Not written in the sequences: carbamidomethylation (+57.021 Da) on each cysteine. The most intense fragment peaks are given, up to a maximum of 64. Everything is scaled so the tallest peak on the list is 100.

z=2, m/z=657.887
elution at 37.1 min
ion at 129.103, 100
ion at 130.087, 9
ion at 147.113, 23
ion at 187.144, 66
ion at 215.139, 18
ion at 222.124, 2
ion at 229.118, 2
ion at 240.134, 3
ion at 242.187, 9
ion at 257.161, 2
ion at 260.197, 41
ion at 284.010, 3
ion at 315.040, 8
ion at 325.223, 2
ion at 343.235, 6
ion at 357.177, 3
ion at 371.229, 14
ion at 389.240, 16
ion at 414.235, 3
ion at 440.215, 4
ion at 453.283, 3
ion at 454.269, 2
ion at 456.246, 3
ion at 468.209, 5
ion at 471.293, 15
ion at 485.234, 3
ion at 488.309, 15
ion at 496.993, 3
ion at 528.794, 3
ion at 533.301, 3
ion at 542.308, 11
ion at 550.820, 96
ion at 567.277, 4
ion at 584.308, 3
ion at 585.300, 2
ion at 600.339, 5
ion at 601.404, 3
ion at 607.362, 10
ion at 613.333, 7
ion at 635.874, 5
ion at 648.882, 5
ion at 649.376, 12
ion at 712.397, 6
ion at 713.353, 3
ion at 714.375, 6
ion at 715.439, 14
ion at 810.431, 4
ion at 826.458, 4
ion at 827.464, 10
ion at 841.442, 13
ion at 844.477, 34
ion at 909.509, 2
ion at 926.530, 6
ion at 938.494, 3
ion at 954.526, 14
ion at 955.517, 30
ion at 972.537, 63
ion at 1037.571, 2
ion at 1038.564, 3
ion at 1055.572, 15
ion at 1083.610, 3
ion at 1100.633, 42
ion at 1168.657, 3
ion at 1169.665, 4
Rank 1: TLKQENIVELK
Probability correct: 99%
PTMs: none; Chemical formula: C58H103N15O19; Theoretical neutral mass: 1313.7555 Da; Explained intensity: 89%; Bond coverage: 10 of 10; Protein: Cyclin-dependent kinase-like 5 (CDKL5, O76039); Position in protein: 66-76; Neutral mass: 1313.759 Da
Identified fragments: y1-H2O at 129.103; y1-NH3 at 130.087; y1 at 147.113; a2 at 187.144; b2 at 215.139; int(VE) at 229.118; y2-H2O at 242.187; int(KQ) at 257.161; y2 at 260.197; b3-H2O at 325.223; b3 at 343.235; int(ENI) at 357.177; y3-H2O at 371.229; y3 at 389.240; b7(2+) at 414.235; b4-H2O at 453.283; b4-NH3 at 454.269; int(ENIV) at 456.246; b4 at 471.293; int(QENI) at 485.234; y4 at 488.309; y9-NH3(2+) at 542.308; y9(2+) at 550.820; b5 at 600.339; y10(2+) at 607.362; precursor-H2O(2+) at 648.882; precursor-NH3(2+) at 649.376; b6 at 714.375; y6 at 715.439; b7-NH3 at 810.431; b7 at 827.464; y7 at 844.477; b8-NH3 at 909.509; b8 at 926.530; y8-H2O at 954.526; y8-NH3 at 955.517; y8 at 972.537; b9-H2O at 1037.571; b9 at 1055.572; y9-NH3 at 1083.610; y9 at 1100.633; b10 at 1168.657; b10 M+1 at 1169.665

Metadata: Sample from Homo sapiens. Proteins were proteolysed with trypsin. Peptides were fragmented with HCD.